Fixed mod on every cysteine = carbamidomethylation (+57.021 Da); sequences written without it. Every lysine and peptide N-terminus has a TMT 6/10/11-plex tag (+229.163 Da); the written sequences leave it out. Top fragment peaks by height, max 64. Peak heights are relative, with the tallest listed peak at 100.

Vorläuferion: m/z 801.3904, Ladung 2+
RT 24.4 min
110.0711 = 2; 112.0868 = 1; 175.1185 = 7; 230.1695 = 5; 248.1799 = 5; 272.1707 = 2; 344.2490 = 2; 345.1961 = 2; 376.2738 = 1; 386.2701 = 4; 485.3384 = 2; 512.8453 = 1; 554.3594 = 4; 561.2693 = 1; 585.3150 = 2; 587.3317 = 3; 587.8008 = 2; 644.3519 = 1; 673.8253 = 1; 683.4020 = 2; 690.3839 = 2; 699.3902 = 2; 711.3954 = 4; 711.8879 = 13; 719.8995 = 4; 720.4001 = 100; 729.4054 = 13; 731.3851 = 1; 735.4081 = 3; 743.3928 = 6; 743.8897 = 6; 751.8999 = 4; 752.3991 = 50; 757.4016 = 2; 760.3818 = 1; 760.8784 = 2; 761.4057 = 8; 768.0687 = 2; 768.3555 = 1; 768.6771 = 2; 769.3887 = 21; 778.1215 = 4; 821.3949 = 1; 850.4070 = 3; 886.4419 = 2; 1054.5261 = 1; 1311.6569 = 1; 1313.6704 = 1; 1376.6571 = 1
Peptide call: RVS(+79.97)ESM(+15.99)PAMLR
Conf.: 80%
Alternative assignments: RVS(+79.97)ESMPAM(+15.99)LR (prob. 20%)
The fragments leave the site open.
Protein match: pantothenate kinase (pank2, B8A4W8)
Protein positions: 57-67
Organism: Danio rerio
Neutral mass: 1600.766 Da
Assignments (top candidate): 112.0868: R-NH3 immonium | 175.1185: y1 | 230.1695: cleaved tag | 386.2701: b1 | 485.3384: b2 | 554.3594: b3-H3PO4 | 587.3317: y5 | 683.4020: b4-H3PO4 | 752.3991: precursor-H3PO4++ | 757.4016: y7-CH4SO | 769.3887: precursor-CH4SO++ | 821.3949: y7 | 850.4070: b5-H2O | 886.4419: y8-CH4SO

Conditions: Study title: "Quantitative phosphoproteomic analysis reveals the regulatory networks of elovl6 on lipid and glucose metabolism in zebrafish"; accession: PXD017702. Sample species: Danio rerio. Conditions of this sample: material: liver; extract: IMAC phosphopeptide enrichment; tmt mix: wild type and elovl6 knockout livers. The proteins underwent trypsin digestion. Mass spectrometer: Q Exactive Plus. Fragmentation method: HCD.